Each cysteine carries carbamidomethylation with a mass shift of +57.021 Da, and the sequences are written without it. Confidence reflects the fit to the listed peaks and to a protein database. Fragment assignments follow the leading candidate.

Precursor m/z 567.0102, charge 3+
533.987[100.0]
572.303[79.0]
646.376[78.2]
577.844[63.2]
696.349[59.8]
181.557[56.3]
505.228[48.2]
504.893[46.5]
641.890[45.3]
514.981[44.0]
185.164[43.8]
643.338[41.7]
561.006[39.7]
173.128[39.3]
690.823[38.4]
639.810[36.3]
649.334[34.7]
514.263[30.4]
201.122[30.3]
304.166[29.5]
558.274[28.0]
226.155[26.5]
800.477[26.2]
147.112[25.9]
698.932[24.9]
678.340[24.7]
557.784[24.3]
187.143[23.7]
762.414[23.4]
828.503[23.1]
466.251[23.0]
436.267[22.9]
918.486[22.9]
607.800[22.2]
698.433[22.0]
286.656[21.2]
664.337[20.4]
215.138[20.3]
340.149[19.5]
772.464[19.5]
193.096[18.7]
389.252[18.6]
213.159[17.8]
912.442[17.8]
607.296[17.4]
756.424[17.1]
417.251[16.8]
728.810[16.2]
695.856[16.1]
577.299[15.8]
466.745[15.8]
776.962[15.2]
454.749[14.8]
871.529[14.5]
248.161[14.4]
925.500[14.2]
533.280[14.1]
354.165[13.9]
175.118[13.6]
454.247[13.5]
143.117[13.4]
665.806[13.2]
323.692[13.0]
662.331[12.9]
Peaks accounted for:
- 147.11: y1 +K
- 248.16: y2 +T
- 646.38: y6
- 323.69: y6++
- 871.53: y8 +PK
- 436.27: y8++
- 577.84: y11++ +PVS
- 641.89: y12++ +K
- 698.43: y13++ +L
- 514.98: y14+++ +F
- 800.48: y15++ +G
- 533.99: y15+++
- 304.17: b3 +VGF
- 417.25: b4 +L
- 828.50: b8
- 776.96: b15++
- 389.25: a4
- 561.01: p-H2O+++
- 698.93: y13++ iso1
Peptide matches:
1) VGFLKPVSPKPTSLTK, 0.99
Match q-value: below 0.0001 | Taxon: Mus musculus | Order not fixed by the main ion series: P6-S8, P9-K10, P11-L14

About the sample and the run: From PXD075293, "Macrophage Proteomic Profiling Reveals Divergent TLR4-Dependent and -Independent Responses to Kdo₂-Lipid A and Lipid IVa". The sample was obtained from Mus musculus. Recorded for this sample: strain: immortalized bone-marrow-derived macrophages (iBMDM); material: cells; genotype: wild type; treatment: Pam3CSK4 priming then transfected Kdo2-lipid A (double stimulation); time: 6 h priming then 24 h transfection. Proteolysis was carried out with trypsin. Spectra were acquired by HCD fragmentation; the instrument was LTQ Orbitrap Elite.